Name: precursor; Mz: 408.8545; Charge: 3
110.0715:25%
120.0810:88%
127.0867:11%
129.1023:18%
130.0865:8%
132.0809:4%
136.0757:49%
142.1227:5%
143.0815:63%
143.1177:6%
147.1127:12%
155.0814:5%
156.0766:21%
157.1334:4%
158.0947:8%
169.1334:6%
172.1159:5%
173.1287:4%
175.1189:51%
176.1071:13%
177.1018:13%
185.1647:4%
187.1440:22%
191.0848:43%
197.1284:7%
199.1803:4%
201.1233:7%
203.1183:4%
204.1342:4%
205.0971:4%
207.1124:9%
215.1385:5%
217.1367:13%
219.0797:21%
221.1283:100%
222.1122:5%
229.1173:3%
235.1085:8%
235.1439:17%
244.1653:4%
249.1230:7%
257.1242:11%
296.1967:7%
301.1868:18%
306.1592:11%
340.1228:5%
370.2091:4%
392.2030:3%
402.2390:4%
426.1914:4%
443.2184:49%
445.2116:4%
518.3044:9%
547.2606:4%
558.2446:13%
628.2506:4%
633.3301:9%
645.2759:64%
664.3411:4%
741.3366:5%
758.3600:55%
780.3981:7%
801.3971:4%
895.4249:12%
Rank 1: TFSMLSDHMR
Chance of being right: 99%
Other candidates: none found
Calculated monoisotopic mass: 1223.5427 Da; Precursor mass error: -0.9 ppm; Matched intensity: 58%; Bond coverage: 7 of 9; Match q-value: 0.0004; Stretches of unproven order: T1-F2, S3-M4
Fragment matches:
* 110.0715 = imm. H
* 120.0810 = imm. F
* 158.0947 = y1-NH3
* 173.1287 = int. LS-CO
* 175.1189 = y1
* 191.0848 = int. SM-CO
* 201.1233 = int. LS
* 207.1124 = int. FS-CO
* 219.0797 = int. SM
* 221.1283 = a2
* 222.1122 = y3++
* 235.1085 = int. FS
* 249.1230 = b2
* 306.1592 = y2
* 340.1228 = int. SDH
* 426.1914 = y3-NH3
* 443.2184 = y3
* 558.2446 = y4
* 628.2506 = y5-NH3
* 645.2759 = y5
* 741.3366 = y6-NH3
* 758.3600 = y6

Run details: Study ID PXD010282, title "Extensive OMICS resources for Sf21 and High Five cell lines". The study covers Spodoptera frugiperda and Trichoplusia ni. Experimental condition: strain: Sf21; material: cells; extract: tryptic peptides, high pH reversed-phase prefractionated; method: MaxQuant Andromeda peak list, HCD FTMS. Digested with trypsin. The software merged each recognised isotope cluster into one peak at charge 1.